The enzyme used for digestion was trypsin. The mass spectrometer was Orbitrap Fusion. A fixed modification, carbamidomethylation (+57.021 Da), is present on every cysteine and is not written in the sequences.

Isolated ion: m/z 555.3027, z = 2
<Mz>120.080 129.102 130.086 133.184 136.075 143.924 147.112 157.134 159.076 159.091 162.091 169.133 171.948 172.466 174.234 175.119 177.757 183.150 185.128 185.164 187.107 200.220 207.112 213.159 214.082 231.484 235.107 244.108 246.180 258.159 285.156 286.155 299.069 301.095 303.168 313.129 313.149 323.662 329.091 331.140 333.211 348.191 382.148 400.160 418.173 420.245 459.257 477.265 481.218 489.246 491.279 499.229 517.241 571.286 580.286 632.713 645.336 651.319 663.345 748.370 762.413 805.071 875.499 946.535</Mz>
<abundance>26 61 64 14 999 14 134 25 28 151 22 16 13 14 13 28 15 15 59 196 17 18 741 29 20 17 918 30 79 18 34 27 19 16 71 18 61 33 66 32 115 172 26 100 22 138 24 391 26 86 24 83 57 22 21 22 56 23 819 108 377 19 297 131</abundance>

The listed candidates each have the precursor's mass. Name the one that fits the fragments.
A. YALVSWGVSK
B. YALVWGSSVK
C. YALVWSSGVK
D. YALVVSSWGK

B, sequence YALVWGSSVK.

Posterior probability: 99%
Fragment assignments:
Y immonium	136.075
b2	235.107
y6	663.345
a2	207.112
y5	477.265
y7	762.413
y8	875.499
internal-LV-CO	185.164
b3	348.191
W immonium	159.091
y4	420.245
y1	147.112
y9	946.535
y3	333.211
y2	246.180
y1-NH3	130.086
y1-H2O	129.102
internal-AL	185.128
y6-H2O	645.336
y6-NH3^2	323.662
internal-WGS	331.140
internal-WG	244.108
internal-LV	213.159
internal-VW	286.155
internal-AL-CO	157.134
y5-H2O	459.257
internal-WGSS	418.173
internal-WGS-H2O	313.129
internal-VW-CO	258.159
internal-SV	187.107